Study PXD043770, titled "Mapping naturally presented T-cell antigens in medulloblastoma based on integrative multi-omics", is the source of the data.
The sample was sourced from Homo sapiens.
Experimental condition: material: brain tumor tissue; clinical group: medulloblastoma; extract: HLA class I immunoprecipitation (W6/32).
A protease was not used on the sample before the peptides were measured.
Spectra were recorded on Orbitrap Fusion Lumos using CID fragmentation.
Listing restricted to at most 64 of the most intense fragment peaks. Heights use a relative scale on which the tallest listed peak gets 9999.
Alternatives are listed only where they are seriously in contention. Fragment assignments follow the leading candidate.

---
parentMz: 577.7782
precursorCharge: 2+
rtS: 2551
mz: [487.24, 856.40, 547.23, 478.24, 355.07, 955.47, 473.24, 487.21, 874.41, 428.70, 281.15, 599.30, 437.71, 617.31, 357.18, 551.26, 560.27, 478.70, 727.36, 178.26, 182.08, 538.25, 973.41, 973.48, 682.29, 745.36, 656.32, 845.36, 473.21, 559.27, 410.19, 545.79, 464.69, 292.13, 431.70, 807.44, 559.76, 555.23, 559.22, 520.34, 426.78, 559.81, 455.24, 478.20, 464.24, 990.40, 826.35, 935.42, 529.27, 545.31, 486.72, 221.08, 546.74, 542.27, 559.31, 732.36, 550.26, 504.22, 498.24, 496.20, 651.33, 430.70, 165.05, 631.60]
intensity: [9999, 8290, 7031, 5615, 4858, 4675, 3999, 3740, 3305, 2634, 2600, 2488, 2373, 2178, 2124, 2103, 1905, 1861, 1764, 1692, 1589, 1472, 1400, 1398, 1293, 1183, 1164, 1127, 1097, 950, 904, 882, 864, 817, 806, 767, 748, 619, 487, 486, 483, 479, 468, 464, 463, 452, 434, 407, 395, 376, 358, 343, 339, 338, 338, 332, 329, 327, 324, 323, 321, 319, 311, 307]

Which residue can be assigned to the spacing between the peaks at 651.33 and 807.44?
Here the gap is 156.11, a match for arginine (R) with its residue mass of 156.10.

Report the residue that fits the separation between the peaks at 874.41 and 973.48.
Subtraction gives 99.07, which matches the residue mass of valine (V) (99.07).

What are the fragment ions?
y1 182.08 | y2 281.15 | y3 410.19 | y5 538.25 | y6 651.33 | y7 807.44 | b4 504.22 | b5 617.31 | b7 745.36 | b8 874.41 | b8^2 437.71 | b9 973.48 | b9^2 487.24 | b5-18 599.30 | b6-18 656.32 | b7-18 727.36 | b8-18 856.40 | b8-18^2 428.70 | b9-18 955.47 | b9-18^2 478.24 | int(GAEV) 357.18

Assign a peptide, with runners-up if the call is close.
EAM[Oxidation]RIGAEVY - 0.99

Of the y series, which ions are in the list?
y1, y2, y3, y5, y6 and y7.